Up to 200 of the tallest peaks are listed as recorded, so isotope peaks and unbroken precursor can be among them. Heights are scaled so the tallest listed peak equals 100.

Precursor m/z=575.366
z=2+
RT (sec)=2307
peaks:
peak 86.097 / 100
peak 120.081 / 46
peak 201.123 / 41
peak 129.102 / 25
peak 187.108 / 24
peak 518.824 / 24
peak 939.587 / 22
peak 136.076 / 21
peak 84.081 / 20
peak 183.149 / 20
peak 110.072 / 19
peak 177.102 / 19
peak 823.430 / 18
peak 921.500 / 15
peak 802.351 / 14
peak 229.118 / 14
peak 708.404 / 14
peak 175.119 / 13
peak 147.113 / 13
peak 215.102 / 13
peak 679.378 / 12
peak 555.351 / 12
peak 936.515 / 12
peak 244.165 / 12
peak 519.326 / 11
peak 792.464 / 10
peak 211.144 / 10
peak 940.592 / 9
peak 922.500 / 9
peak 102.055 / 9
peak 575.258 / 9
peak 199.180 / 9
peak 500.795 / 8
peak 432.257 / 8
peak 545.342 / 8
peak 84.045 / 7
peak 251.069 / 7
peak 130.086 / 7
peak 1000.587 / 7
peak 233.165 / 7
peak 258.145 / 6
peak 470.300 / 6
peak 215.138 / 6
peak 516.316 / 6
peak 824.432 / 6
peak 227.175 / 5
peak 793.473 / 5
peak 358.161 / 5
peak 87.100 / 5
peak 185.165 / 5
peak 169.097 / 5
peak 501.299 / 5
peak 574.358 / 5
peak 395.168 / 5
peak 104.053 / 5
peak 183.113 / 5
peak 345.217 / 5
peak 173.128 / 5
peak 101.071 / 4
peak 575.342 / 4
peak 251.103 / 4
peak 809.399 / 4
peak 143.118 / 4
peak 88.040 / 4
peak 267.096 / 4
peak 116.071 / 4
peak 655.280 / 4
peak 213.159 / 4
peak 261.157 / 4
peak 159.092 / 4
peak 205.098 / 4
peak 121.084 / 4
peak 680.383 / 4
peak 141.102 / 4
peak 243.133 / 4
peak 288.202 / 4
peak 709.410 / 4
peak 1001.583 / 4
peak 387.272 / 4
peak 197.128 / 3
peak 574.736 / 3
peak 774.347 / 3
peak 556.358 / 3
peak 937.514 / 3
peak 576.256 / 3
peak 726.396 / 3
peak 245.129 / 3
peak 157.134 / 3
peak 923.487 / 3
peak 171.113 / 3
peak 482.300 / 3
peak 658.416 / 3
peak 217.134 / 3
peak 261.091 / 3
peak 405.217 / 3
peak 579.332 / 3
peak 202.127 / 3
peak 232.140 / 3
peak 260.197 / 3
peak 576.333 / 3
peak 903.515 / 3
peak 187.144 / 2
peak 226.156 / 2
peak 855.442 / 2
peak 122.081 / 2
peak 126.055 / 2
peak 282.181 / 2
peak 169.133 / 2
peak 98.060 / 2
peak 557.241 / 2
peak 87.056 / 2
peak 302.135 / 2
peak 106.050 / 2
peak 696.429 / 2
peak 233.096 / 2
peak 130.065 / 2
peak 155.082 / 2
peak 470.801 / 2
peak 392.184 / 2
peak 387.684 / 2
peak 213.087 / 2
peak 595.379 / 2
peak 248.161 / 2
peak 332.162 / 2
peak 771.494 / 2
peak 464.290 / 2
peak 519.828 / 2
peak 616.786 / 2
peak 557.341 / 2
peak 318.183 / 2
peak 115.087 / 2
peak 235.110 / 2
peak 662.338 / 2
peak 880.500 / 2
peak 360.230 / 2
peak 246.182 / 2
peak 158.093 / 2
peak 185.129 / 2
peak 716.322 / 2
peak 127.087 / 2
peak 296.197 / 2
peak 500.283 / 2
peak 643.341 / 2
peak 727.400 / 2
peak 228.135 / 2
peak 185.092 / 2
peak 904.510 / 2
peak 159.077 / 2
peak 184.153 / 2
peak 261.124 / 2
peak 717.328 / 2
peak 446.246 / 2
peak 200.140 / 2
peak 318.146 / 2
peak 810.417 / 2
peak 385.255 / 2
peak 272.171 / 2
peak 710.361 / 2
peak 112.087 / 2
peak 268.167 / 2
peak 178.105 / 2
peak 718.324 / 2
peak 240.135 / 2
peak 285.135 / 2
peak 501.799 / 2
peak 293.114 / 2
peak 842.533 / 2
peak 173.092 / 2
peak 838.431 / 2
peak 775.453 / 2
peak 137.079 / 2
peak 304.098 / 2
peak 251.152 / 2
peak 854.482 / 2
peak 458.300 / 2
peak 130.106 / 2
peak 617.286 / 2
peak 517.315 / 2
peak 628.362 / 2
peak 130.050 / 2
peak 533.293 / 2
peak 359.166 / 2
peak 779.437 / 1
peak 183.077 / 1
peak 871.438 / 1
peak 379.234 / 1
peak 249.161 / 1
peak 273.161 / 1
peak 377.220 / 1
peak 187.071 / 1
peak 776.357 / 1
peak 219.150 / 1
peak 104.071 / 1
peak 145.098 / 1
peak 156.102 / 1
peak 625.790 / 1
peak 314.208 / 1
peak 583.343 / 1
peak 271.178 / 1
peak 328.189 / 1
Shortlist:
#1 LPPAISLITPK, confident
Modifications: none
Formula: C55H96N12O14
Calculated monoisotopic mass: 1148.7169 Da
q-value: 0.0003
Observed mass: 1148.717 Da
Marked peaks: K-NH3 immonium = 84.08, L/I immonium = 86.10, L/I immonium isotope = 87.10, y1-H2O = 129.10, y1-NH3 = 130.09, y1 = 147.11, a2 = 183.15, a2 isotope = 184.15, b2 = 211.14, y2-H2O = 226.16, y2 = 244.17, PAI internal = 282.18, ISL-H2O internal = 296.20, ISL internal = 314.21, y3-NH3 = 328.19, y3 = 345.22, b4 = 379.23, y4 = 458.30, y9++ = 470.30, y9++ isotope = 470.80, PAISL internal = 482.30, y10++ = 518.82, y10++ isotope = 519.33, y10++ 2nd isotope = 519.83, PAISLI internal = 595.38, y6 = 658.42, y7 = 771.49, y8 = 842.53, y9 = 939.59, y9 isotope = 940.59

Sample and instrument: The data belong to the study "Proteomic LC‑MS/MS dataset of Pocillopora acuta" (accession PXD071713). The material is from Pocillopora acuta. Recorded for this sample: material: whole larvae (pool of 10); time: stage 4 settler. Peptides were produced with trypsin as the protease. How were the spectra acquired? On Q Exactive HF, using HCD.